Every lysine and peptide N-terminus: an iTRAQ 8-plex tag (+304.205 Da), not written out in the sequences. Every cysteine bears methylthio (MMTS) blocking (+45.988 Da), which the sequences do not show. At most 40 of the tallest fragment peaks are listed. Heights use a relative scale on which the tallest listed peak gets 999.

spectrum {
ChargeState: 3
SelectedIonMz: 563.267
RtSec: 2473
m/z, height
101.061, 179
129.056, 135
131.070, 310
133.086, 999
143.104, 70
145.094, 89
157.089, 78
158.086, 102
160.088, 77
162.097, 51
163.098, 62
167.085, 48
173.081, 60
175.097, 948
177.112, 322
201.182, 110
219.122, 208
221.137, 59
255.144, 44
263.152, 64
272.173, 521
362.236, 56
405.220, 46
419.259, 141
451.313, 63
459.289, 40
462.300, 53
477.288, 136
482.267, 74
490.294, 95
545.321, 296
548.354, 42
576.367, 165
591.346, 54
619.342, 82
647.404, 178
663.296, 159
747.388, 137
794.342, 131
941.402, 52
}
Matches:
  GGAEQFMEETER: 0.90
PTMs: only the fixed ones | Chemical formula: C63[13C]7H110N19[15N]O26S | Calculated monoisotopic mass: 1686.7826 Da | Intensity explained: 15% | Backbone bonds with an ion: 7 of 11 | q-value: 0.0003 | Species: Homo sapiens | Residues whose order the peaks leave open: E8-R12
Fragment assignments:
362.236	b1
419.259	b2
462.300	a3
490.294	b3
591.346	a4
619.342	b4
663.296	y5
747.388	b5
794.342	y6
941.402	y7

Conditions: The biological material was derived from Homo sapiens. Experimental condition: strain: Calu-3; material: cells. Proteins were proteolysed with trypsin. MS instrument: TripleTOF 5600.